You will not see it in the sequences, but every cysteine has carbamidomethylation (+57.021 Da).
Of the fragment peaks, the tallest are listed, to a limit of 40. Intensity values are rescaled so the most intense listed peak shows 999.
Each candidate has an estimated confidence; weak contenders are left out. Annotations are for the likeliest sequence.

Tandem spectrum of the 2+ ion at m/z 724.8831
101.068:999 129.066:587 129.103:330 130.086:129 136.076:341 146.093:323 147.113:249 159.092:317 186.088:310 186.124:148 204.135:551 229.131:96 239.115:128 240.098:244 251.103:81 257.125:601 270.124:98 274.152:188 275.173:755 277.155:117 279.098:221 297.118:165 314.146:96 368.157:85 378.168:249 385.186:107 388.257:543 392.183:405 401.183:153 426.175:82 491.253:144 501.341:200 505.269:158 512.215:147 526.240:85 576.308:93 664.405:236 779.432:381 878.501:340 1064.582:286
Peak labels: 147.11 y1 +K; 204.14 y2 +G; 275.17 y3 +A; 388.26 y4 +L; 501.34 y5 +L; 664.41 y6 +Y; 779.43 y7 +D; 878.50 y8 +V; 1064.58 y9 +W; 129.07 b2 +AG; 257.13 b3 +Q; 385.19 b4 +Q; 129.10 y1-18; 130.09 y1-17; 186.12 y2-18; 239.12 b3-18; 240.10 b3-17; 368.16 b4-17; 229.13 a3; 186.09 int GQ; 251.10 int DY-28; 277.16 int YL; 279.10 int DY; 314.15 int GQQ; 378.17 int VDY; 392.18 int DYL; 401.18 int WVD; 491.25 int VDYL; 505.27 int DYLL; 136.08 imm Y; 159.09 imm W
Peptide candidates:
- AGQQWVDYLLAGK	99%
Mods: none; Bond coverage: 11 of 12; From protein: 5'-Nucleotidase C-terminal domain-containing protein (HMPREF9195_01411, A0AA87NRB0); Residues: 213-225; Residues whose order the peaks leave open: A1-G2

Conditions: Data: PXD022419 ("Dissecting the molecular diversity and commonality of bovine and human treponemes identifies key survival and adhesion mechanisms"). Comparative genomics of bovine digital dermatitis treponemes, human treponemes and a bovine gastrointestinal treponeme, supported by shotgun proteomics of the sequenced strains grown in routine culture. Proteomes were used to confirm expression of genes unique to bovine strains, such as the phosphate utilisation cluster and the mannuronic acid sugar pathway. Recorded for this sample: organism: Treponema sp. T19; material: cell pellet. The peptides result from digestion with trypsin. The instrument in this experiment was Q Exactive.